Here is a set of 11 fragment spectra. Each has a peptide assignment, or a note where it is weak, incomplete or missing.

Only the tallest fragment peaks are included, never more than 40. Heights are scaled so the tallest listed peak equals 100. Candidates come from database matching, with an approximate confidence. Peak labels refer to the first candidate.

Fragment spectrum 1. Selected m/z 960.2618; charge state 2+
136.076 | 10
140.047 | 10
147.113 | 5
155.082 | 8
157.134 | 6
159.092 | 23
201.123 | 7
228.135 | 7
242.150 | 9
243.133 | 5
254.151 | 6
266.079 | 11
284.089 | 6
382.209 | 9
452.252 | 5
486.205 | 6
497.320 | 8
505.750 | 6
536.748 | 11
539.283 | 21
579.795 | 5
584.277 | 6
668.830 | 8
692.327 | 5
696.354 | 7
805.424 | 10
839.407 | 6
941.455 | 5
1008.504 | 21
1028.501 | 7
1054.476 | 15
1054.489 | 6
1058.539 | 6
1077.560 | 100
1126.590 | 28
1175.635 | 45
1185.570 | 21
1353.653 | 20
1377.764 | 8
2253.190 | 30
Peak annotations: nothing assigned
Candidate peptides: no peptide assigned

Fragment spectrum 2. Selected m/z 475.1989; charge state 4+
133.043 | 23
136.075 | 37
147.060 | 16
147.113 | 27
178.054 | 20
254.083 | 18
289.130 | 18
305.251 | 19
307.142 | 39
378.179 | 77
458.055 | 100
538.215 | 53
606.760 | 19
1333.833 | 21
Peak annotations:
133.043 Imm-C(cam)
136.075 Imm-Y
147.113 y1
307.142 y2
378.179 y3
538.215 y4
Candidate peptides:
* NGGVC(+57.02)KNEHGGYSC(+57.02)AC(+57.02)K 0.90

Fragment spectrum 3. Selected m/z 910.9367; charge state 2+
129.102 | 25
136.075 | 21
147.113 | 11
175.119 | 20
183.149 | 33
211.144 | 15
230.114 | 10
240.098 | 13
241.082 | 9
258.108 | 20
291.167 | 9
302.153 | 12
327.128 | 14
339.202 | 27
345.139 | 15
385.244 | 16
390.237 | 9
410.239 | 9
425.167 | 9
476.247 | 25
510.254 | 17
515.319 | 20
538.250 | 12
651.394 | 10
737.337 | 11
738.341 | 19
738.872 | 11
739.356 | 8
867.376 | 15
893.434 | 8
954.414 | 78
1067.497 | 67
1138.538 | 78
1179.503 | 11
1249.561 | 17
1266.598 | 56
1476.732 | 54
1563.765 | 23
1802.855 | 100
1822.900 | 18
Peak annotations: nothing assigned
Candidate peptides: not identified

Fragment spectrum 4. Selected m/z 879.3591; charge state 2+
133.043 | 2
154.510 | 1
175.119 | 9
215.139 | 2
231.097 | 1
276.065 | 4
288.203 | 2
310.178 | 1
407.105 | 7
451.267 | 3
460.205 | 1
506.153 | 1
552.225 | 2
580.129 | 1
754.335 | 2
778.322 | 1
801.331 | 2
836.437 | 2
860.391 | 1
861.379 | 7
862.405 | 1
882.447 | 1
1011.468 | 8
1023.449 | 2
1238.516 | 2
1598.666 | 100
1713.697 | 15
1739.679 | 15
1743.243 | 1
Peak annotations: nothing assigned
Candidate peptides: no confident match

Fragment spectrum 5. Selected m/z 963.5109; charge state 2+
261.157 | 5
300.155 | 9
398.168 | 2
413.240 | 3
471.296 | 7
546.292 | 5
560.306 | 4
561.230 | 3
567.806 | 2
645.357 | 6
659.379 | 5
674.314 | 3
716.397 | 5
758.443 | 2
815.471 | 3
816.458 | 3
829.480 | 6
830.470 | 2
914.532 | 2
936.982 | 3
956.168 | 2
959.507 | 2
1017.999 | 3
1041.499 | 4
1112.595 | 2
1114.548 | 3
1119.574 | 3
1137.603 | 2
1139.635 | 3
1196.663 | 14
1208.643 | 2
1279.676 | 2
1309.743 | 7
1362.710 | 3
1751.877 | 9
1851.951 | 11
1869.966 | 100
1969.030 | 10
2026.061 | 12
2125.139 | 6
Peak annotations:
546.292 y4
645.357 y5
1139.635 y10-H2O
1362.710 b12-H2O
1751.877 b15
Candidate peptides:
* NRIEQQLRDAGVEIER 0.60

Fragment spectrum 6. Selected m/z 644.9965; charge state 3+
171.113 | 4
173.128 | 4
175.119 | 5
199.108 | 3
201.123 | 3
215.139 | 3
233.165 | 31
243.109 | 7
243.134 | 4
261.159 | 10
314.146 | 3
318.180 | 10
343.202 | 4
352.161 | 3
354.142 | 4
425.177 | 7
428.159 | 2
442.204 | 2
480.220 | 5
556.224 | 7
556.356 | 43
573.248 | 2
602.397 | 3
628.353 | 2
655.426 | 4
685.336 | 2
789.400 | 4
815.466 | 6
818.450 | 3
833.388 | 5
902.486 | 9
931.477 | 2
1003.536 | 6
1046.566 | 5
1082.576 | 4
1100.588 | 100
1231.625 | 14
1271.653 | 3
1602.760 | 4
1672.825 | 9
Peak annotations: nothing assigned
Candidate peptides: none found

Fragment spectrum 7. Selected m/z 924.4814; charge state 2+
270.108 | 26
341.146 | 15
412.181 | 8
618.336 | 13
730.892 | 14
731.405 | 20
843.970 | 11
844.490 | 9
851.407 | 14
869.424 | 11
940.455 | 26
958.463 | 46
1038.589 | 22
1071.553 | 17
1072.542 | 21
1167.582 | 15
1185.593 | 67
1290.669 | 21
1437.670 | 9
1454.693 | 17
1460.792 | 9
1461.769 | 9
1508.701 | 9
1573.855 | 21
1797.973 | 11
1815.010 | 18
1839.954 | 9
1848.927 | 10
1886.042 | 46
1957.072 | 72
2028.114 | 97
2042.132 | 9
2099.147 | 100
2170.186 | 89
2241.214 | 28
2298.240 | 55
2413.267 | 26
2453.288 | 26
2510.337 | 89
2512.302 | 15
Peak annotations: nothing assigned
Candidate peptides: not identified

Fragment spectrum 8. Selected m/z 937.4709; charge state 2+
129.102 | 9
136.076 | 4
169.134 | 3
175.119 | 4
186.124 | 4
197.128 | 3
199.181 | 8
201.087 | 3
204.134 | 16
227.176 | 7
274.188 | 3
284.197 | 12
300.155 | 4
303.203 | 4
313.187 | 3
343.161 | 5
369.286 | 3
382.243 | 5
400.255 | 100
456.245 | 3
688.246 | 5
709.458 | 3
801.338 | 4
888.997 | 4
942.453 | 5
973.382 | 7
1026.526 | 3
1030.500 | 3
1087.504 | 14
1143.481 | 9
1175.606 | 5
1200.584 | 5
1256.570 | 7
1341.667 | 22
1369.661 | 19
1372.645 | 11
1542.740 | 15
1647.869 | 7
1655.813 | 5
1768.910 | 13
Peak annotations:
175.119 y1
201.087 b2
300.155 b3
1175.606 y9
Candidate peptides:
* AEVVNWFQEEELPKR 0.35

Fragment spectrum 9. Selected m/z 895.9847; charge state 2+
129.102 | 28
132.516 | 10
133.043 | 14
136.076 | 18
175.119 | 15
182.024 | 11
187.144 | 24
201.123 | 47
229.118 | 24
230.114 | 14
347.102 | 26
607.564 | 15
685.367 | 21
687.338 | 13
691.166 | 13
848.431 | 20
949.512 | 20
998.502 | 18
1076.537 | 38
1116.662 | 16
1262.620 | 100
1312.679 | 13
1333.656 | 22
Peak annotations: nothing assigned
Candidate peptides: no reliable match

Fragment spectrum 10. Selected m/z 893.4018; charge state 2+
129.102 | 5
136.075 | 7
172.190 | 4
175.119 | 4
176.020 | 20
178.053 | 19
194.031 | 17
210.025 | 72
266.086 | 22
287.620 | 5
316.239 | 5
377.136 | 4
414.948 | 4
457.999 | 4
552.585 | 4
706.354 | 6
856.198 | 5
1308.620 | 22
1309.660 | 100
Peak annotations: nothing assigned
Candidate peptides: unidentified

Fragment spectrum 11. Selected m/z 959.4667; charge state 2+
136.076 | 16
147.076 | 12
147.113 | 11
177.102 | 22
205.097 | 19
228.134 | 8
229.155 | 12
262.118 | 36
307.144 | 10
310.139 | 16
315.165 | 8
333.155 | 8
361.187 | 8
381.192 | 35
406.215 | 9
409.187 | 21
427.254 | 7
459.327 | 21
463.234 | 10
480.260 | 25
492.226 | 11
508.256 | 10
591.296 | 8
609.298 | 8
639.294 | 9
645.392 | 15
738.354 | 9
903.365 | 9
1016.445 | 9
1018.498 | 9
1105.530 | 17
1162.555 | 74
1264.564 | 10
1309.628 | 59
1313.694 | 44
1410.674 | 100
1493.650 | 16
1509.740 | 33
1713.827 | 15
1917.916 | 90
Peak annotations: nothing assigned
Candidate peptides: unassigned

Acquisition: The sample derives from Nematostella vectensis. The enzyme used for digestion was trypsin. The instrument used was Q Exactive. The peak lists were processed by MaxQuant, which moves fragments of known charge to their 1+ m/z.